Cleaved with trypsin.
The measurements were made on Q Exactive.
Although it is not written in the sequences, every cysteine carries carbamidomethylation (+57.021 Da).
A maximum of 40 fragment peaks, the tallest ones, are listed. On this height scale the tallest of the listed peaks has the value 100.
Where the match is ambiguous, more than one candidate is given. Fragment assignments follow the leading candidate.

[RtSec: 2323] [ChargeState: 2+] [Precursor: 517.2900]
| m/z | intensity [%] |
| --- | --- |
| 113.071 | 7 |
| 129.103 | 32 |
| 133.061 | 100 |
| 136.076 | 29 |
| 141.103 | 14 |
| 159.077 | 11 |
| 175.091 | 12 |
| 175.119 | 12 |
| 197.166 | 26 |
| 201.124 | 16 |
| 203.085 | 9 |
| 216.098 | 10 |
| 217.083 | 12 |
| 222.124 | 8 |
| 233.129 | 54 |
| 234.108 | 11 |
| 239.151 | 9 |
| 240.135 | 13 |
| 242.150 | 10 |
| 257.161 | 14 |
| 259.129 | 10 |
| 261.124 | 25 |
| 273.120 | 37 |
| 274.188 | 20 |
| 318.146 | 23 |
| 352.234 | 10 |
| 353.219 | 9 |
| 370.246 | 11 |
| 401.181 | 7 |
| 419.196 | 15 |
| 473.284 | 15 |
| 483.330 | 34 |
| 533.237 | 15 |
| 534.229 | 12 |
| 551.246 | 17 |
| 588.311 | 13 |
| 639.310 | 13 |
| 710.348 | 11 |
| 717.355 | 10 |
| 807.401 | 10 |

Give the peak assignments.
- 133.061: y1
- 136.076: immonium Y
- 159.077: int GT
- 216.098: y2-H2O
- 217.083: y2-NH3
- 233.129: int PY-CO
- 234.108: y2
- 239.151: b2-H2O
- 240.135: b2-NH3
- 242.150: int QL
- 257.161: b2
- 261.124: int PY
- 273.120: y3-H2O
- 318.146: int PYG
- 352.234: b3-H2O
- 353.219: b3-NH3
- 370.246: b3
- 419.196: int PYGT
- 483.330: b4
- 533.237: y5-H2O
- 551.246: y5

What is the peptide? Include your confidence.
KQLLPYGTN
P(correct): 99%

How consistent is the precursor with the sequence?
The error is +4.9 ppm, given a calculated m/z of 517.2875.